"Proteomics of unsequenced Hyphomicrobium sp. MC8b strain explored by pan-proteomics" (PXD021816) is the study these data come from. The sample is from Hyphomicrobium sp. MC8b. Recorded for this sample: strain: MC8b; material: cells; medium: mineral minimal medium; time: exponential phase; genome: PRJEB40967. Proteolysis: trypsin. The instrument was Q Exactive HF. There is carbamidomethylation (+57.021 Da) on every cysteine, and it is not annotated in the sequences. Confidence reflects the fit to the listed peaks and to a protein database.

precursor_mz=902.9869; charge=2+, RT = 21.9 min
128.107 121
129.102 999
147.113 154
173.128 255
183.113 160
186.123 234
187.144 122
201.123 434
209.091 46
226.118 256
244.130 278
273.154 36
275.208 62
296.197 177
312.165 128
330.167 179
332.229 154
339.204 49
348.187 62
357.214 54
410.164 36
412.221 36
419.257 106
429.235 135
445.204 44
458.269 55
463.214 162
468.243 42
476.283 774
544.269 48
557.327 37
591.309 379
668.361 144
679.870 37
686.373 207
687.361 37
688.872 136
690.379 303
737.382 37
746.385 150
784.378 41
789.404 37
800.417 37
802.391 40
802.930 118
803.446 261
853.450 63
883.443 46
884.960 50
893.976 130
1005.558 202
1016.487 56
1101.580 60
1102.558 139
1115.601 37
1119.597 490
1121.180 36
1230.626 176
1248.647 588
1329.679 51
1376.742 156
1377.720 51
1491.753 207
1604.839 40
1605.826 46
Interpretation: VTIDKENTTIVDGSGKK
Conf.: very high
Modified residues: none | Elemental formula: C76H133N21O29 | Error: +0.8 ppm | Bonds covered: 14 of 16 | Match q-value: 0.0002 | Measured neutral mass: 1803.959 Da | Residues the ladder does not order: T8-I10
Identified fragments: 129.102 (y1-H2O); 476.283 (y5); 1248.647 (y12); 1119.597 (y11); 201.123 (b2); 591.309 (y6); 690.379 (y7); 244.130 (int. DK); 173.128 (a2); 186.123 (int. GK); 686.373 (b6); 1491.753 (y14); 1005.558 (y10); 330.167 (int. TID); 296.197 (b3-H2O); 1230.626 (y12-H2O); 183.113 (b2-H2O); 1376.742 (y13); 147.113 (y1); 332.229 (y3); 746.385 (y14(2+)); 668.361 (b6-H2O); 688.872 (y13(2+)); 429.235 (b4); 893.976 (precursor-H2O(2+)); 802.930 (y15(2+)); 419.257 (y4); 853.450 (y16(2+)); 275.208 (y2); 1101.580 (y11-H2O); 458.269 (y5-H2O); 357.214 (int. IDK); 1329.679 (b12); 883.443 (b8-H2O); 1604.839 (y15); 679.870 (y13-H2O(2+)); 1115.601 (b10); 557.327 (b5); 800.417 (b7); 737.382 (b14(2+)); 273.154 (int. SGK)